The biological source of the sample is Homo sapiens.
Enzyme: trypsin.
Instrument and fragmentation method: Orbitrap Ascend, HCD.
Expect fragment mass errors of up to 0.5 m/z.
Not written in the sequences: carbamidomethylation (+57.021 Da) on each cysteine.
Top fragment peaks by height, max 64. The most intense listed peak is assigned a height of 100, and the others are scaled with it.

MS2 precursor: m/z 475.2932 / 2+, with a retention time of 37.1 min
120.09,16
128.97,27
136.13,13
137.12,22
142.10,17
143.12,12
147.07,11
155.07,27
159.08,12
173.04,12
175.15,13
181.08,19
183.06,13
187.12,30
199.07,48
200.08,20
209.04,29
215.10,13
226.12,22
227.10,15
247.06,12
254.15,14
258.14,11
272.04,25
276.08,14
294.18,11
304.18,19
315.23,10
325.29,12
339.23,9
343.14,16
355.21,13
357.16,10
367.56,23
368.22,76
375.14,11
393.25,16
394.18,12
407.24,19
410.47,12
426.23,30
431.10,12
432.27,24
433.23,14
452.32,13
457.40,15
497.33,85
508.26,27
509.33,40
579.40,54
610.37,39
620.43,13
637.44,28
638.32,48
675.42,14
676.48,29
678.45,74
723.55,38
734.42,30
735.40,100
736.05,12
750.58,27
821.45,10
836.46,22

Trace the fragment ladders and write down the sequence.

The 2+ precursor at m/z 475.2932 corresponds to a neutral mass of 948.572 Da.

Beginning at water plus a proton (19.018), read the y ions from the C-terminus:
y 155.07: +136.05 = residues not identified by this step
y 254.15: +99.08 = V
y 325.29: +71.14 = A
y 426.23: +100.94 = T
y 497.33: +71.10 = A
y 610.37: +113.04 = L/I
y 723.55: +113.18 = L/I
Delta mass, final y ion to intact peptide (MH+): 226.03 = a gap that fits E + P, or L/I + L/I (order open)

The steps fix [gap 226.03]LLATAV[gap 136.05], where a mass stands for residues that they leave open. L is written for L/I.

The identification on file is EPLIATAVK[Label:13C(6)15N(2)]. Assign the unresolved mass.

EP weighs 226.095, for the gap of 226.03.
K[Label:13C(6)15N(2)] weighs 136.109, for the gap of 136.05.
The whole peptide comes to 948.574 Da, against 948.572 measured.

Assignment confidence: 99%
Labelled peaks: 497.33 (y5), 199.07 (a2), 610.37 (y6), 723.55 (y7), 426.23 (y4), 209.04 (b2-H2O), 155.07 (y1), 137.12 (y1-H2O), 227.10 (b2), 254.15 (y2), 325.29 (y3)